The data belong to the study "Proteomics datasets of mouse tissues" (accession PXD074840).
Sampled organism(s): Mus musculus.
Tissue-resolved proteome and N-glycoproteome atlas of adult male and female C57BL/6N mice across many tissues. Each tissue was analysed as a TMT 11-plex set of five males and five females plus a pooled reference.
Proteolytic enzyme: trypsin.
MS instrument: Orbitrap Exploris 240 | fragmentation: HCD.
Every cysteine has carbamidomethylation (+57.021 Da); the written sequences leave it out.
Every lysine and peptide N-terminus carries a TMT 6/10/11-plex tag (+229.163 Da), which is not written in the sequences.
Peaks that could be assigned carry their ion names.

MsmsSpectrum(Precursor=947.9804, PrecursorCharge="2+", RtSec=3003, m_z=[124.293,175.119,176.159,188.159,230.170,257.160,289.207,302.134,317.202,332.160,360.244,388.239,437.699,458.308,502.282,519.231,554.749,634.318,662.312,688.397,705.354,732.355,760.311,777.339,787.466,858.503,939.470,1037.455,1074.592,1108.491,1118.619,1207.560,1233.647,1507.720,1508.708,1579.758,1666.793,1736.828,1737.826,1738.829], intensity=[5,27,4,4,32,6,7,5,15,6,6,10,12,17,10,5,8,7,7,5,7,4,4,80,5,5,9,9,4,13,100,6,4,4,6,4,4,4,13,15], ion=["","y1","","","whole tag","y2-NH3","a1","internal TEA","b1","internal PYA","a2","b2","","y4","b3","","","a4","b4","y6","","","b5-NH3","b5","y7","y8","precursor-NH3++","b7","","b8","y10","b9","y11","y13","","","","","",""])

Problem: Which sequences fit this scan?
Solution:
1) SANCDPYAVTEAIVR	99%

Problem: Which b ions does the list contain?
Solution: b1, b2, b3, b4, b5, b7, b8 and b9.

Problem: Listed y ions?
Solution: y1, y4, y6, y7, y8, y10, y11 and y13.

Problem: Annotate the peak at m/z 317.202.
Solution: At m/z 317.202 the ion is b1, which denotes the first residue (S), charge 1+.

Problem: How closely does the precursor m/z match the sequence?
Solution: +0.3 ppm, based on a calculated m/z of 947.9802.